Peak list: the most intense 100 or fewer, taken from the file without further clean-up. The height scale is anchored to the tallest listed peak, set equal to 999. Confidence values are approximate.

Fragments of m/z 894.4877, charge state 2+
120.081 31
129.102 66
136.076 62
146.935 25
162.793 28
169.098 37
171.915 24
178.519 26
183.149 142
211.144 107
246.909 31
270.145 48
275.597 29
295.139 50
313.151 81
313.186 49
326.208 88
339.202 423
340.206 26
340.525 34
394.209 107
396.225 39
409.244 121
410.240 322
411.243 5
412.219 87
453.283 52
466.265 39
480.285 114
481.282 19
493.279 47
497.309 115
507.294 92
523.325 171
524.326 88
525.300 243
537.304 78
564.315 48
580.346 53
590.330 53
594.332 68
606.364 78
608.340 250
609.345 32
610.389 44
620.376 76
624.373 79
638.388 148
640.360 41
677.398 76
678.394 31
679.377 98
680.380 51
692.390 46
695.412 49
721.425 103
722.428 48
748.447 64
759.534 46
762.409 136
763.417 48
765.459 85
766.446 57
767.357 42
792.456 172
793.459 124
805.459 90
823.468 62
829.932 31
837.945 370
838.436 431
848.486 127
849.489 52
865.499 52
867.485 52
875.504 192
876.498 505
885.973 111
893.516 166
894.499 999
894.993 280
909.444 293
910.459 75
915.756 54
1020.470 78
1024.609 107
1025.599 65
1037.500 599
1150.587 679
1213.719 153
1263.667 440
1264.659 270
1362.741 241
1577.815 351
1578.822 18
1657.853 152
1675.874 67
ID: IPGGTVLLQAANSYLRD
Conf.: confident, 99%
PTMs: none
Monoisotopic mass: 1786.9577 Da
Share of listed intensity explained: 36%
From protein: C-Maf-inducing protein (CMIP, Q8IY22)
Position in protein: 134-150
Precursor neutral mass: 1786.961 Da
Order not shown by the fragments: G3-T5, A10-D17
Peak labels: 909.44 is y8; 1037.50 is y9; 1150.59 is y10; 1263.67 is y11; 1362.74 is y12; 1577.82 is y15; 837.95 is y16++; 211.14 is b2; 525.30 is b6; 638.39 is b7; 1020.47 is y9-NH3; 1657.85 is y16-NH3; 507.29 is b6-H2O; 620.38 is b7-H2O; 183.15 is a2; 497.31 is a6; 610.39 is a7; 885.97 is p-NH3++; 313.15 is internal PGGT; 313.19 is internal LQA; 412.22 is internal PGGTV; 136.08 is immonium Y; 1578.82 is y15 isotope

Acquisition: The sample was sourced from Homo sapiens. Recorded for this sample: strain: C1R.B*07:02; material: B-lymphoblastoid cells; genotype: transfected with HLA-B*07:02; treatment: uninfected; extract: HLA class I peptides immunopurified with W6/32 antibody; fraction: pool 6. The analysis was done without digesting the sample with a protease. MS/MS acquired on Q Exactive.